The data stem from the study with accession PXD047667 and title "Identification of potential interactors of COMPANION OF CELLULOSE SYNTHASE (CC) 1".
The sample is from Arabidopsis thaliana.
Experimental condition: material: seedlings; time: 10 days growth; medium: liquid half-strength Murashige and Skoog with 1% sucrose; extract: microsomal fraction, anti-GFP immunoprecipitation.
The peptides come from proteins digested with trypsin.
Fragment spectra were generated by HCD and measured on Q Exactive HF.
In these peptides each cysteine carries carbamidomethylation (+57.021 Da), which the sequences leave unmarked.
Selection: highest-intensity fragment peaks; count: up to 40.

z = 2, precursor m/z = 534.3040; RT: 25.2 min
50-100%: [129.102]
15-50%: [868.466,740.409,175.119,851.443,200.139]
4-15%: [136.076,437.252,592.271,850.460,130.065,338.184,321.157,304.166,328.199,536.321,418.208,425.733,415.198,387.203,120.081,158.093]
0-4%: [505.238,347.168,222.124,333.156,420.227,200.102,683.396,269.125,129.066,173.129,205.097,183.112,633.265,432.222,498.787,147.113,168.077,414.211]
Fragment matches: y1+ +R at 175.119, y2+ +Y at 338.184, y3+ +V at 437.252, y4+ +V at 536.321, y5+ +F at 683.396, y6+ +G at 740.409, y7+ +Q at 868.466, y8++ +K at 498.787, b2+ +AK at 200.139, b3+ +Q at 328.199, y1-NH3+ at 158.093, y2-NH3+ at 321.157, y3-NH3+ at 420.227, y7-NH3+ at 851.443, b2-NH3+ at 183.112, int. GF at 205.097, int. GFV at 304.166, int. QGF at 333.156, int. QGFV at 432.222, immonium F at 120.081, immonium Y at 136.076
Call: AKQGFVVYR - 99%
Modified residues: none
Precursor mass error: +1.0 ppm
Share of listed intensity explained: 57%
Observed mass: 1066.593 Da
Stretches of unproven order: none